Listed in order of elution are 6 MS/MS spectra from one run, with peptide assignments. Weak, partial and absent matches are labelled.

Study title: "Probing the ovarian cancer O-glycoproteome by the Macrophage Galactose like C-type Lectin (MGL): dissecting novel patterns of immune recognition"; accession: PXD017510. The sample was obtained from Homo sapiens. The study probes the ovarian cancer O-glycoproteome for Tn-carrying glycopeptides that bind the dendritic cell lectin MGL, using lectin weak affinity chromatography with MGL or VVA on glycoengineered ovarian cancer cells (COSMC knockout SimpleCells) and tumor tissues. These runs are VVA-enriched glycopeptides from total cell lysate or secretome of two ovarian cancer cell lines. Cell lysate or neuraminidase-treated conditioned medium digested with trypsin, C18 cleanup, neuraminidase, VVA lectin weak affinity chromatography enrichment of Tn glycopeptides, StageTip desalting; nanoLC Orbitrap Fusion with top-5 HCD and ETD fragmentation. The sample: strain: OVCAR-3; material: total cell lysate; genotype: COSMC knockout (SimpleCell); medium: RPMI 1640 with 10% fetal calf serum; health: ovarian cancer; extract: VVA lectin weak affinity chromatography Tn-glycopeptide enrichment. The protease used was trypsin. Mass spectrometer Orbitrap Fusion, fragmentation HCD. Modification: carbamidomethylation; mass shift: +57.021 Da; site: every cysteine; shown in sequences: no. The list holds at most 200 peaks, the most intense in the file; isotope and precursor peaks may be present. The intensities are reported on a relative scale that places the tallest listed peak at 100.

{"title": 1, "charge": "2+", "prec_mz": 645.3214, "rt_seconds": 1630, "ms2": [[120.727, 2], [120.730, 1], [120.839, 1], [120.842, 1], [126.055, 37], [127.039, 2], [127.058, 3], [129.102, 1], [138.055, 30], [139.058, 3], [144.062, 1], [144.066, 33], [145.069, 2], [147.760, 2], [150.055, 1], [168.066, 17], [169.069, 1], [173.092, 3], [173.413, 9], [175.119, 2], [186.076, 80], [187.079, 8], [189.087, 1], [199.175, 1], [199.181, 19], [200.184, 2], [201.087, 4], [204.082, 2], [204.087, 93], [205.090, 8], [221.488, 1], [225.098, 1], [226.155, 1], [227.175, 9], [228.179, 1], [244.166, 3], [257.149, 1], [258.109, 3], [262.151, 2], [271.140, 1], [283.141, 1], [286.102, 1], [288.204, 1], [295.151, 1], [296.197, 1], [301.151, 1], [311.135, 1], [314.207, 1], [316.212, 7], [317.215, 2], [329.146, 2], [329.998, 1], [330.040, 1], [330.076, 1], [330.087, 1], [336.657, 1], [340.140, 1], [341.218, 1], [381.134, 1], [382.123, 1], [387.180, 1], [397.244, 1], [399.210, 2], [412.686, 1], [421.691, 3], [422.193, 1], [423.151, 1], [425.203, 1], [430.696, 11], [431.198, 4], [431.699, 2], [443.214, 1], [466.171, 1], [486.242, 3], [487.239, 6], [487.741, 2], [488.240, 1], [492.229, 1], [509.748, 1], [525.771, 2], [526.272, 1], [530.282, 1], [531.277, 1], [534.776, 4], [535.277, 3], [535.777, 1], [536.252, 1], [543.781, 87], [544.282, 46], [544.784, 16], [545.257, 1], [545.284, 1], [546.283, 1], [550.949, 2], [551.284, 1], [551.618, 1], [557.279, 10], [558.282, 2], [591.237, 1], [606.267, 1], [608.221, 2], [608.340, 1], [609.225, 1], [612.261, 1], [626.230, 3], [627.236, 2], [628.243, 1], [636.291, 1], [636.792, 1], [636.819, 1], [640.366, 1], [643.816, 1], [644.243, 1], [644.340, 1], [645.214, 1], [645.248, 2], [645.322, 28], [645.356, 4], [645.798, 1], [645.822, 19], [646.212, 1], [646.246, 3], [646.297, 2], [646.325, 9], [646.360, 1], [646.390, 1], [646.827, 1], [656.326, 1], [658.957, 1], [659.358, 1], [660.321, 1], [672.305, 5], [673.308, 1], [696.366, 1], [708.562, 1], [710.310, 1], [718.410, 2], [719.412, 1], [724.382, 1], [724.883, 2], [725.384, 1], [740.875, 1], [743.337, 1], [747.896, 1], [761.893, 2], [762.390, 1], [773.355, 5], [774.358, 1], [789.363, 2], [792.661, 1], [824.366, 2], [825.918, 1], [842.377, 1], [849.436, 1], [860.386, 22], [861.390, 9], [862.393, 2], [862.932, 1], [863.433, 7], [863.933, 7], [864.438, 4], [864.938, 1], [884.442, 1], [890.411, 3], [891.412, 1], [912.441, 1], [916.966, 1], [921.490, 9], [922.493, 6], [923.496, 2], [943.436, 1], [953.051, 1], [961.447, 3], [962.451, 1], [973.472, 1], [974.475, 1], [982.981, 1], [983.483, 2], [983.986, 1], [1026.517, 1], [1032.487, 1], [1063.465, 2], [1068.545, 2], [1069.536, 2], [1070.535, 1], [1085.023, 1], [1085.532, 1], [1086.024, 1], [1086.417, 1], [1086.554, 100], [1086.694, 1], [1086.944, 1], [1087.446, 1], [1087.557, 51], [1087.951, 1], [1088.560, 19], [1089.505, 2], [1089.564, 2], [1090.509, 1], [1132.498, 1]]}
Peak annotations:
| m/z | ion |
|---|---|
| 138.055 | oxonium HexNAc fragment |
| 139.058 | oxonium HexNAc fragment isotope |
| 144.066 | oxonium HexNAc fragment |
| 145.069 | oxonium HexNAc fragment isotope |
| 168.066 | oxonium HexNAc-2H2O |
| 169.069 | oxonium HexNAc-2H2O isotope |
| 175.119 | y1 |
| 186.076 | oxonium HexNAc-H2O |
| 187.079 | oxonium HexNAc-H2O isotope |
| 189.087 | ST internal |
| 199.181 | a2 |
| 200.184 | a2 isotope |
| 204.087 | oxonium HexNAc |
| 205.090 | oxonium HexNAc isotope |
| 225.098 | SH internal |
| 227.175 | b2 |
| 228.179 | b2 isotope |
| 262.151 | y2 |
| 314.207 | b3 |
| 336.657 | y6^2+ |
| 399.210 | y3 |
| 421.691 | y8-H2O^2+ |
| 422.193 | y8-H2O^2+ isotope |
| 430.696 | y8^2+ |
| 431.198 | y8^2+ isotope |
| 431.699 | y8^2+ 2nd isotope |
| 486.242 | y4 |
| 487.239 | y9^2+ |
| 487.741 | y9^2+ isotope |
| 488.240 | y9^2+ 2nd isotope |
| 543.781 | Y0^2+ |
| 544.282 | Y0^2+ isotope |
| 544.784 | Y0^2+ 2nd isotope |
| 545.284 | Y0^2+ 3rd isotope |
| 557.279 | y5 |
| 558.282 | y5 isotope |
| 645.322 | precursor^2+ |
| 645.822 | precursor^2+ isotope |
| 672.305 | y6 |
| 673.308 | y6 isotope |
| 773.355 | y7 |
| 774.358 | y7 isotope |
| 842.377 | y8-H2O |
| 860.386 | y8 |
| 861.390 | y8 isotope |
| 862.393 | y8 2nd isotope |
| 1086.554 | Y0 |
What it could be:
- LLSTDASHSR, carrying O-linked sugar of composition HexNAc1 (+203.079 Da) at an undetermined site | fairly confident, 90%

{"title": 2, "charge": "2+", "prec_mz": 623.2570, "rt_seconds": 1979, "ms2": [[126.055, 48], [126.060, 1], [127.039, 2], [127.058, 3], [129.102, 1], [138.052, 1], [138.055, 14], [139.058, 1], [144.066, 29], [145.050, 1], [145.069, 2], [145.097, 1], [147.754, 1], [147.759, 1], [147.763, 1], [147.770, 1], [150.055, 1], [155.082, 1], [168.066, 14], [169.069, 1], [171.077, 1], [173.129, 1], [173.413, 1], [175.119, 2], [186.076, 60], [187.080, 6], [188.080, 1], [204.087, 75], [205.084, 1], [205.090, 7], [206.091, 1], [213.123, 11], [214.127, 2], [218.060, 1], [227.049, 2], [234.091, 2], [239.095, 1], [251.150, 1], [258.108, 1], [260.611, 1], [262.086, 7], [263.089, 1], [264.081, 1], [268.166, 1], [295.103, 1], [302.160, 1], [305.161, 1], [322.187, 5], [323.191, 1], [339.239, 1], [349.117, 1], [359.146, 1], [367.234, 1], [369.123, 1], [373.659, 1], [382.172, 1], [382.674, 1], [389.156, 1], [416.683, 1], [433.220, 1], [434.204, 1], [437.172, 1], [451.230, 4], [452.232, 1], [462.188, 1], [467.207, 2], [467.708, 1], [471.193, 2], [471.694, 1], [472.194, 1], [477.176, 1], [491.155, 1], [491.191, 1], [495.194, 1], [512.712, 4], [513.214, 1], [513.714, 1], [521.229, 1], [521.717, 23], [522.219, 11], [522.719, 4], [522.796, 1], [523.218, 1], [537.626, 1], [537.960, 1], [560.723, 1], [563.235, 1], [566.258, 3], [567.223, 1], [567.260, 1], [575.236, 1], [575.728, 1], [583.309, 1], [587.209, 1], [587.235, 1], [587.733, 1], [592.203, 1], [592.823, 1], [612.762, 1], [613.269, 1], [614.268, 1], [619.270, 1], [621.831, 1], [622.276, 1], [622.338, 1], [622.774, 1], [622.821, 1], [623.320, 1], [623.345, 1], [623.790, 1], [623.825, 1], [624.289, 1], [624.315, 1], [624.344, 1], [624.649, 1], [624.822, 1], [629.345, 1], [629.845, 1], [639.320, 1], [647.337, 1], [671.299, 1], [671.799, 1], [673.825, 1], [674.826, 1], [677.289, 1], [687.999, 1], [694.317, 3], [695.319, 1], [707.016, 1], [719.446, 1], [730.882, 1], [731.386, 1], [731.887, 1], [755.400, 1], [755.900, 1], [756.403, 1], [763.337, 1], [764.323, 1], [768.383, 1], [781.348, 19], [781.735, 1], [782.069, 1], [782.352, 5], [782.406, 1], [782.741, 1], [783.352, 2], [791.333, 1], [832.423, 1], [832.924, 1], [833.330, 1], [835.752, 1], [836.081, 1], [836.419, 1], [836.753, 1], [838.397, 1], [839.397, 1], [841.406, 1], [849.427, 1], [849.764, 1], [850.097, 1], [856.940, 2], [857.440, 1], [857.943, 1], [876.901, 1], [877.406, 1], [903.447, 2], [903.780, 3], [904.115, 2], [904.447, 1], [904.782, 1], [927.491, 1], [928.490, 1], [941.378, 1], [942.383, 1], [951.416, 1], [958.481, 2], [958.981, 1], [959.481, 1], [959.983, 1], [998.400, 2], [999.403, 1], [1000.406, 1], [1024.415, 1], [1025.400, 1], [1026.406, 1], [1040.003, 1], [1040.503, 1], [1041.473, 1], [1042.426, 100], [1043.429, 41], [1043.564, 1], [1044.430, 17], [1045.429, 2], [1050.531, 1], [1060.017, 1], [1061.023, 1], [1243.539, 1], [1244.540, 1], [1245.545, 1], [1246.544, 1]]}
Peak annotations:
| m/z | ion |
|---|---|
| 138.055 | oxonium HexNAc fragment |
| 139.058 | oxonium HexNAc fragment isotope |
| 144.066 | oxonium HexNAc fragment |
| 145.069 | oxonium HexNAc fragment isotope |
| 168.066 | oxonium HexNAc-2H2O |
| 169.069 | oxonium HexNAc-2H2O isotope |
| 175.119 | y1 |
| 186.076 | oxonium HexNAc-H2O |
| 187.080 | oxonium HexNAc-H2O isotope |
| 204.087 | oxonium HexNAc |
| 205.090 | oxonium HexNAc isotope |
| 234.091 | a2 |
| 262.086 | b2 |
| 263.089 | b2 isotope |
| 322.187 | y2 |
| 323.191 | y2 isotope |
| 433.220 | y3-H2O |
| 451.230 | y3 |
| 452.232 | y3 isotope |
| 471.193 | y7^2+ |
| 471.694 | y7^2+ isotope |
| 472.194 | y7^2+ 2nd isotope |
| 491.155 | CSQD internal |
| 521.717 | Y0^2+ |
| 522.219 | Y0^2+ isotope |
| 522.719 | Y0^2+ 2nd isotope |
| 523.218 | Y0^2+ 3rd isotope |
| 566.258 | y4 |
| 567.260 | y4 isotope |
| 694.317 | y5 |
| 695.319 | y5 isotope |
| 781.348 | y6 |
| 782.352 | y6 isotope |
| 783.352 | y6 2nd isotope |
| 1042.426 | Y0 |
| 1043.429 | Y0 isotope |
| 1044.430 | Y0 2nd isotope |
| 1045.429 | Y0 3rd isotope |
What it could be:
- TCSQDEFR and O-linked sugar of composition HexNAc1 (+203.079 Da), position not fixed by the fragments | fairly confident, 90%

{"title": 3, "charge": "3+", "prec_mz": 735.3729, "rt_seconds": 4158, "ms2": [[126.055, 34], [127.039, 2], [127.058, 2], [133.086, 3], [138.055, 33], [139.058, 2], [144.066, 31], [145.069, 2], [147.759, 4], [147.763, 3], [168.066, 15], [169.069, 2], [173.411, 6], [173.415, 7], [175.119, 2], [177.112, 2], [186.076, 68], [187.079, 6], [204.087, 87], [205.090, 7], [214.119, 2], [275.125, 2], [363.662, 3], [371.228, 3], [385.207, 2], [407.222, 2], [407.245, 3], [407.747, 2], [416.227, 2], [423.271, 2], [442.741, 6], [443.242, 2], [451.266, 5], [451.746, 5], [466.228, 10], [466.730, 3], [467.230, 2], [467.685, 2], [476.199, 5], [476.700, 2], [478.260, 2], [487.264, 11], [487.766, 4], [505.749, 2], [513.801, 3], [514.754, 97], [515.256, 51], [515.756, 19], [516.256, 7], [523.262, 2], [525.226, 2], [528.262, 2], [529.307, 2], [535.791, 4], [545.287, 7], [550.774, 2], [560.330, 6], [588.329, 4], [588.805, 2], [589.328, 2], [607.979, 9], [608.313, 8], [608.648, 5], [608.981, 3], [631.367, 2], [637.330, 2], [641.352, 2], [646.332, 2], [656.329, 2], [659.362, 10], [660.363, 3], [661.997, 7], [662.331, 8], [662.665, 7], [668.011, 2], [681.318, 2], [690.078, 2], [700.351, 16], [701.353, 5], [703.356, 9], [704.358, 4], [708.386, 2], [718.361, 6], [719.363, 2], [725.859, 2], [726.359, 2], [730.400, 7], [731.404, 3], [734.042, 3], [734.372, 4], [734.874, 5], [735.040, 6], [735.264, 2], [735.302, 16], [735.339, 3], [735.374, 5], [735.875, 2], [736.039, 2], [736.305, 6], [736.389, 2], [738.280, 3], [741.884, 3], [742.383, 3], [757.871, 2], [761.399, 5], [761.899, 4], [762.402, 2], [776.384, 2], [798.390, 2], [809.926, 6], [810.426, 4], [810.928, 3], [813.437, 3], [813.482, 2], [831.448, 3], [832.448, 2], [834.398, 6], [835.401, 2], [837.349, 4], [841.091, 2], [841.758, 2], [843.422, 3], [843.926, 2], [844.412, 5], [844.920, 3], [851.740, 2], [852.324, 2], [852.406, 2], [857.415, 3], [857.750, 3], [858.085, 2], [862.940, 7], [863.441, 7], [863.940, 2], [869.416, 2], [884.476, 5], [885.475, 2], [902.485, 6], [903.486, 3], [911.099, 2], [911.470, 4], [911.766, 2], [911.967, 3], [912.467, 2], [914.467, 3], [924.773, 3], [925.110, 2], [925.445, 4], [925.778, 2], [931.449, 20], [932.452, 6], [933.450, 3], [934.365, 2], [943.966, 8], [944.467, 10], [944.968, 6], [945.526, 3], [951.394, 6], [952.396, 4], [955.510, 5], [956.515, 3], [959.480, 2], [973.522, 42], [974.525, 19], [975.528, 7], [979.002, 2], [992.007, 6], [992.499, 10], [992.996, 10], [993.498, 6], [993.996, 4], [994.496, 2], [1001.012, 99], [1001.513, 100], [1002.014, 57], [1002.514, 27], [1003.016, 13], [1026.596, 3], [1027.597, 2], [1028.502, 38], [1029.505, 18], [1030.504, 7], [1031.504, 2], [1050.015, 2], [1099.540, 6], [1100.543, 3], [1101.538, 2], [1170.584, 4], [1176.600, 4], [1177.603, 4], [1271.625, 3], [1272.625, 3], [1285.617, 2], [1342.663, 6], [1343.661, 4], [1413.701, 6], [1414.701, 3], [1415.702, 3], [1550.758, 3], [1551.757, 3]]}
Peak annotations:
| m/z | ion |
|---|---|
| 138.055 | oxonium HexNAc fragment |
| 139.058 | oxonium HexNAc fragment isotope |
| 144.066 | oxonium HexNAc fragment |
| 145.069 | oxonium HexNAc fragment isotope |
| 168.066 | oxonium HexNAc-2H2O |
| 169.069 | oxonium HexNAc-2H2O isotope |
| 175.119 | y1 |
| 186.076 | oxonium HexNAc-H2O |
| 187.079 | oxonium HexNAc-H2O isotope |
| 204.087 | oxonium HexNAc |
| 205.090 | oxonium HexNAc isotope |
| 275.125 | HH internal |
| 407.222 | b8-H2O^2+ |
| 423.271 | a4 |
| 442.741 | b9-H2O^2+ |
| 443.242 | b9-H2O^2+ isotope |
| 451.266 | b4 |
| 451.746 | b9^2+ |
| 466.228 | y8^2+ |
| 466.730 | y8^2+ isotope |
| 467.230 | y8^2+ 2nd isotope |
| 478.260 | b10-H2O^2+ |
| 487.264 | b10^2+ |
| 487.766 | b10^2+ isotope |
| 505.749 | y9-H2O^2+ |
| 514.754 | y9^2+ |
| 515.256 | y9^2+ isotope |
| 515.756 | y9^2+ 2nd isotope |
| 516.256 | y9^2+ 3rd isotope |
| 528.262 | y4-NH3 |
| 535.791 | b11^2+ |
| 545.287 | y4 |
| 560.330 | a5 |
| 588.329 | b5 |
| 589.328 | b5 isotope |
| 631.367 | a6 |
| 646.332 | y5 |
| 659.362 | b6 |
| 660.363 | b6 isotope |
| 703.356 | y6 |
| 704.358 | y6 isotope |
| 730.400 | b7 |
| 731.404 | b7 isotope |
| 735.374 | precursor^3+ |
| 813.437 | b8-H2O |
| 831.448 | b8 |
| 832.448 | b8 isotope |
| 834.398 | y7 |
| 835.401 | y7 isotope |
| 844.412 | y16^2+ |
| 844.920 | y16^2+ isotope |
| 884.476 | b9-H2O |
| 885.475 | b9-H2O isotope |
| 902.485 | b9 |
| 903.486 | b9 isotope |
| 931.449 | y8 |
| 932.452 | y8 isotope |
| 933.450 | y8 2nd isotope |
| 944.467 | y18^2+ |
| 944.968 | y18^2+ isotope |
| 945.526 | a10 |
| 955.510 | b10-H2O |
| 956.515 | b10-H2O isotope |
| 973.522 | b10 |
| 974.525 | b10 isotope |
| 975.528 | b10 2nd isotope |
| 1001.012 | Y0^2+ |
| 1001.513 | Y0^2+ isotope |
| 1002.014 | Y0^2+ 2nd isotope |
| 1002.514 | Y0^2+ 3rd isotope |
| 1028.502 | y9 |
| 1029.505 | y9 isotope |
| 1030.504 | y9 2nd isotope |
| 1031.504 | y9 3rd isotope |
| 1099.540 | y10 |
| 1100.543 | y10 isotope |
| 1101.538 | y10 2nd isotope |
| 1170.584 | y11 |
| 1271.625 | y12 |
| 1272.625 | y12 isotope |
| 1342.663 | y13 |
| 1343.661 | y13 isotope |
| 1413.701 | y14 |
| 1414.701 | y14 isotope |
| 1415.702 | y14 2nd isotope |
| 1550.758 | y15 |
| 1551.757 | y15 isotope |
What it could be:
- LSLHHAATAAPPMGTPLCR + O-linked sugar of composition HexNAc1 (+203.079 Da) (site open) | fairly confident, 90%

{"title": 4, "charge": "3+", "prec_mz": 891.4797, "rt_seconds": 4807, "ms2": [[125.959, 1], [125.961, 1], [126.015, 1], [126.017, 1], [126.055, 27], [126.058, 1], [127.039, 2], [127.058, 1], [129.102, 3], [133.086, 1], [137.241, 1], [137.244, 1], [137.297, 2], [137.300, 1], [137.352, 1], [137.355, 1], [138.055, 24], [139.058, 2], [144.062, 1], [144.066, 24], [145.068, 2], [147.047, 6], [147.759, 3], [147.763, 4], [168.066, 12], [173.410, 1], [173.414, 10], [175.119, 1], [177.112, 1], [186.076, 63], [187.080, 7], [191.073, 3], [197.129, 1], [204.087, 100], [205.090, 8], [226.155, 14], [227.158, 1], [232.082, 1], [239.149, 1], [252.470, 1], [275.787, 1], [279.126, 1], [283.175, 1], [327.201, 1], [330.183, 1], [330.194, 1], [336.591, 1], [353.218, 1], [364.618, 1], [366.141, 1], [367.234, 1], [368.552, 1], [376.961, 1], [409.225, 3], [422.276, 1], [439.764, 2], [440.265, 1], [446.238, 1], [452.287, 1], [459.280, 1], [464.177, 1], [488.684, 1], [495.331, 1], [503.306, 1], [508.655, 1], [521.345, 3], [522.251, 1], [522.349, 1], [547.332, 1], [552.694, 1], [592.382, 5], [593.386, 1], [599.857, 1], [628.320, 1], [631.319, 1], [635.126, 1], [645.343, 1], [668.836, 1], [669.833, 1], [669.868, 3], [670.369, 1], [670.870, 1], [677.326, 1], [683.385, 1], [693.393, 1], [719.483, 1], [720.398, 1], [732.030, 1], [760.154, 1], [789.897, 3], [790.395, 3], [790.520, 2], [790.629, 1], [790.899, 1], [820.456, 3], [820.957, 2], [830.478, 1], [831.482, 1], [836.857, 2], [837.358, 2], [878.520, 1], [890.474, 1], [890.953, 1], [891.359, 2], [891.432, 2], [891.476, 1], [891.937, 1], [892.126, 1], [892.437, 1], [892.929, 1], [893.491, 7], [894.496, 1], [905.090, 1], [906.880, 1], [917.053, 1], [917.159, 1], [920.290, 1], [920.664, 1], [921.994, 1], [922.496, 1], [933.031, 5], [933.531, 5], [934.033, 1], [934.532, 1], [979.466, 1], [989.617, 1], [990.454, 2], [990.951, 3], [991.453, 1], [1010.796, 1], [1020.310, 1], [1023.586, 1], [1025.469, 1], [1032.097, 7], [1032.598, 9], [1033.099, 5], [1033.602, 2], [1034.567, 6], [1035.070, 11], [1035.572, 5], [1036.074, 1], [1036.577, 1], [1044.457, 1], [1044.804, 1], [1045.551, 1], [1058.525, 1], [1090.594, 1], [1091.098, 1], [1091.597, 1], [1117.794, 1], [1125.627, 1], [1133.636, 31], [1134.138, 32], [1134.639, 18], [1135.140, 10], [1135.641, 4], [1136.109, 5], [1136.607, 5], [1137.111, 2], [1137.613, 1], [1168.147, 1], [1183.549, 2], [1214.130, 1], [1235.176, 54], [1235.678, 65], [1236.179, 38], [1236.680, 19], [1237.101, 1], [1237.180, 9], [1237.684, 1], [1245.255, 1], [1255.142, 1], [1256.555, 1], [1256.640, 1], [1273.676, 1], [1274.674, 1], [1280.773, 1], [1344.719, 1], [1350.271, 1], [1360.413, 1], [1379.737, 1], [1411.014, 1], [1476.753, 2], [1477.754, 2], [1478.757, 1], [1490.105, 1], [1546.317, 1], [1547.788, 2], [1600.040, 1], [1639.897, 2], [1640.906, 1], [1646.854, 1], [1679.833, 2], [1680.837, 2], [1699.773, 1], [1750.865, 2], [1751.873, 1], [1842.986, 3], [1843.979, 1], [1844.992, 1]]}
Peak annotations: -
What it could be: no reliable match

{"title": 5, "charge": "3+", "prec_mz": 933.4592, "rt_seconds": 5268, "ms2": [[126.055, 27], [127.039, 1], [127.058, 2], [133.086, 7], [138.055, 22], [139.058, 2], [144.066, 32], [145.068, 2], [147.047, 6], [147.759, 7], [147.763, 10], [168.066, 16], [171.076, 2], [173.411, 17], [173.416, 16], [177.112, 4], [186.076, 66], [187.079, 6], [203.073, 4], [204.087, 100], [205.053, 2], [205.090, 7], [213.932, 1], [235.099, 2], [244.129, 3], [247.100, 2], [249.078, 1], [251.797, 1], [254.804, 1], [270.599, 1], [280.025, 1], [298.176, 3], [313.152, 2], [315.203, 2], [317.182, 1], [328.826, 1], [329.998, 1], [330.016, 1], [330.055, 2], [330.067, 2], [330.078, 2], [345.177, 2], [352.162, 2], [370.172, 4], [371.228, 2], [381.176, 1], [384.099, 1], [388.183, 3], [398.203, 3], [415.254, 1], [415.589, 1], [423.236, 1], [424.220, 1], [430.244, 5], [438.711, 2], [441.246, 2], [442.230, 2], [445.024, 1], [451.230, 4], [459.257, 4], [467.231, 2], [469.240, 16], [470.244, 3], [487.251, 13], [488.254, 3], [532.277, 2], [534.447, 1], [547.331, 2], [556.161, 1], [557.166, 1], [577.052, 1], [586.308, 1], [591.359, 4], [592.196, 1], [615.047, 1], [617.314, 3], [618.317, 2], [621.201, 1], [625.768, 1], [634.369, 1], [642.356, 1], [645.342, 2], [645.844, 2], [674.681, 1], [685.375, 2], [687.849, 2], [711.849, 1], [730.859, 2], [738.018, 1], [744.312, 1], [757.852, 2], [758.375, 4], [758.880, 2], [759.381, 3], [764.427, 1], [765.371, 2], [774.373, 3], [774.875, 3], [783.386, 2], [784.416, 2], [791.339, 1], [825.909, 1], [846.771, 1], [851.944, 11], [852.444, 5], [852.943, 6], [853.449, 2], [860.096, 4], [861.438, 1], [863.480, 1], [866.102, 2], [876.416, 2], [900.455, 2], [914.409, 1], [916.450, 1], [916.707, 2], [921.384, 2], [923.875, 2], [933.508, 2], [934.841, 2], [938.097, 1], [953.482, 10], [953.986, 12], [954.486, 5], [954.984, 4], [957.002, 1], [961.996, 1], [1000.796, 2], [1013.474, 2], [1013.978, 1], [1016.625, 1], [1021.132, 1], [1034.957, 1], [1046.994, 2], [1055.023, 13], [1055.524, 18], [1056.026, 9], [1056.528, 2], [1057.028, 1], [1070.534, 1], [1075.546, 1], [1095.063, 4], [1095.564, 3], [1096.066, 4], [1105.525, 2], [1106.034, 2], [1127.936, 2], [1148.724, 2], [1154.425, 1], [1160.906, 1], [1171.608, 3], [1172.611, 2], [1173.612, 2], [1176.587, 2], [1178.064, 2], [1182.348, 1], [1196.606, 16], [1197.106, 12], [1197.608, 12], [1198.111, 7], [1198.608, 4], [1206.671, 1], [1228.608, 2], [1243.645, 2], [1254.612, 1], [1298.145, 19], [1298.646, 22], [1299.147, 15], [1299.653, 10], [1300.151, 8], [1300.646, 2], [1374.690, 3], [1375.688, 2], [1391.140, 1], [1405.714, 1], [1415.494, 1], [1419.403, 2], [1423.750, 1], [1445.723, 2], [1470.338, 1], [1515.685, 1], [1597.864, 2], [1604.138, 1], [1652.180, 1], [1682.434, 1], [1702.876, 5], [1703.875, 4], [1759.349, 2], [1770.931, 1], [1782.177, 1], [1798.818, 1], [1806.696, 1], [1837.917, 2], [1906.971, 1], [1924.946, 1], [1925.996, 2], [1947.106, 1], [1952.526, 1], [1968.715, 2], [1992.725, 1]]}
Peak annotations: -
What it could be: no reliable match

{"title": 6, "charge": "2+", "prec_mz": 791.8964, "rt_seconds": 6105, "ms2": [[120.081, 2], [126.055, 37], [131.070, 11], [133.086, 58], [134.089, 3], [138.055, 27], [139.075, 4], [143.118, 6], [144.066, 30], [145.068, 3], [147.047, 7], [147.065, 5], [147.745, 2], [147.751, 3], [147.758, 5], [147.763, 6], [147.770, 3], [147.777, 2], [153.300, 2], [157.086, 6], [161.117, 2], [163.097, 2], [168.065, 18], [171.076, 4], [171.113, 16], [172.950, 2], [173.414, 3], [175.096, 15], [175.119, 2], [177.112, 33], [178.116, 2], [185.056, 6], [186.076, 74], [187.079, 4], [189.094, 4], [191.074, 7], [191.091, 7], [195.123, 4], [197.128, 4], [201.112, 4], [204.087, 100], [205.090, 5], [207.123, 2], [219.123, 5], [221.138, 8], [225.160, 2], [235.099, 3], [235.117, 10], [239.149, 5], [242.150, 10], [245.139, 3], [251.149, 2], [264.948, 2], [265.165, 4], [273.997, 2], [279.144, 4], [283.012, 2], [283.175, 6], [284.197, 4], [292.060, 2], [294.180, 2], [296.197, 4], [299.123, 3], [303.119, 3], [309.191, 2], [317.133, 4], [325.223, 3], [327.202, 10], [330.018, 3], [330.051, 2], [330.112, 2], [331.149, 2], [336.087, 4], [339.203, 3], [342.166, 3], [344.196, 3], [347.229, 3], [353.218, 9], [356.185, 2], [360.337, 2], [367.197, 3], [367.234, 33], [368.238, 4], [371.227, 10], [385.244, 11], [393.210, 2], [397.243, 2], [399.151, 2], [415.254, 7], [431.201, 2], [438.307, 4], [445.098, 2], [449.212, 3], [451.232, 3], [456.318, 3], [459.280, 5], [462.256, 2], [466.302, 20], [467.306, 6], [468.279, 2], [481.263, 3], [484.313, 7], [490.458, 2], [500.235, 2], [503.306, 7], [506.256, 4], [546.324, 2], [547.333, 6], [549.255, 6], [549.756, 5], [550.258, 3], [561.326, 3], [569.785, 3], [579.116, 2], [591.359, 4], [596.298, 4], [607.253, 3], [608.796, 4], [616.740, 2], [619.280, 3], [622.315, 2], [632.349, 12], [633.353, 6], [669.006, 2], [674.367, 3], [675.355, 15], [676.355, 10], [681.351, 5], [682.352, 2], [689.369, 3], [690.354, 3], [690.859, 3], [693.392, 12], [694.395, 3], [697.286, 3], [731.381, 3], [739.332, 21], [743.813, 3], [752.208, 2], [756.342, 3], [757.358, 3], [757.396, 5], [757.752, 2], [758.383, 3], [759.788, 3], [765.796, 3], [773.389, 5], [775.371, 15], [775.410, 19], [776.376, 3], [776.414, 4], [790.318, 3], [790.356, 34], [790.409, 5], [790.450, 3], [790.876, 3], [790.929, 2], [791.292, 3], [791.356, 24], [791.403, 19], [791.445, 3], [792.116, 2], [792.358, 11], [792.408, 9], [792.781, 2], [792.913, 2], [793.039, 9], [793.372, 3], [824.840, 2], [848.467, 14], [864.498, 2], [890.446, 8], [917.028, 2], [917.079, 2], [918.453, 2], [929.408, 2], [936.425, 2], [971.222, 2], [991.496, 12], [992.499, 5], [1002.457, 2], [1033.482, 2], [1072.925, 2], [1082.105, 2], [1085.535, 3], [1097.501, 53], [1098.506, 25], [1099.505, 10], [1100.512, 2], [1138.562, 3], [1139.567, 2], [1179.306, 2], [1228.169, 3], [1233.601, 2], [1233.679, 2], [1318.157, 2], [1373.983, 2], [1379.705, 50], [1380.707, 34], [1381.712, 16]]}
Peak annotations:
| m/z | ion |
|---|---|
| 138.055 | oxonium HexNAc fragment |
| 143.118 | a2 |
| 144.066 | oxonium HexNAc fragment |
| 145.068 | oxonium HexNAc fragment isotope |
| 168.065 | oxonium HexNAc-2H2O |
| 171.113 | b2 |
| 186.076 | oxonium HexNAc-H2O |
| 187.079 | oxonium HexNAc-H2O isotope |
| 204.087 | oxonium HexNAc |
| 205.090 | oxonium HexNAc isotope |
| 242.150 | b3 |
| 347.229 | y3 |
| 561.326 | y5 |
| 569.785 | y10^2+ |
| 596.298 | y11-H2O^2+ |
| 690.354 | Y0^2+ |
| 690.859 | Y0^2+ isotope |
| 890.446 | y8 |
| 991.496 | y9 |
| 992.499 | y9 isotope |
| 1138.562 | y10 |
| 1139.567 | y10 isotope |
| 1379.705 | Y0 |
| 1380.707 | Y0 isotope |
| 1381.712 | Y0 2nd isotope |
What it could be:
- GLAFTDVDVDSIK, carrying O-linked sugar of composition HexNAc1 (+203.079 Da) at an undetermined site | fairly confident, 90%